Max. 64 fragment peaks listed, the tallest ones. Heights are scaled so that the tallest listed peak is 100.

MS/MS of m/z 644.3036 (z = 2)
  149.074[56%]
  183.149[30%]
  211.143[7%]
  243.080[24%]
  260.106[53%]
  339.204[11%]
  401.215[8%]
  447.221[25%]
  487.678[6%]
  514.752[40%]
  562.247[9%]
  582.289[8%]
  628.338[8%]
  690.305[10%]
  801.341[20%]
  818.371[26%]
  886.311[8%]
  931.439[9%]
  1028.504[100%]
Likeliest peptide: MQPIQQDQGDK
Match confidence: near certain
Modifications: none | Bond coverage: 6 of 10 | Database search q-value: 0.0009 | Order not shown by the fragments: M1-Q2, Q8-K11
What each peak is:
  149.074[56%] "unassigned"
  183.149[30%] "internal-PI-CO"
  211.143[7%] "internal-PI"
  243.080[24%] "b2-NH3"
  260.106[53%] "b2"
  339.204[11%] "internal-QPI"
  401.215[8%] "unassigned"
  447.221[25%] "y4"
  487.678[6%] "unassigned"
  514.752[40%] "y9^2"
  562.247[9%] "y5"
  582.289[8%] "internal-PIQQD"
  628.338[8%] "unassigned"
  690.305[10%] "y6"
  801.341[20%] "y7-NH3"
  818.371[26%] "y7"
  886.311[8%] "unassigned"
  931.439[9%] "y8"
  1028.504[100%] "y9"

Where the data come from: Recorded for this sample: organism: Medusavirus; material: purified virus particles; extract: whole virion proteins, tryptic digest; genome: AP018495. The proteins had been digested by trypsin. Acquired on Q Exactive Plus.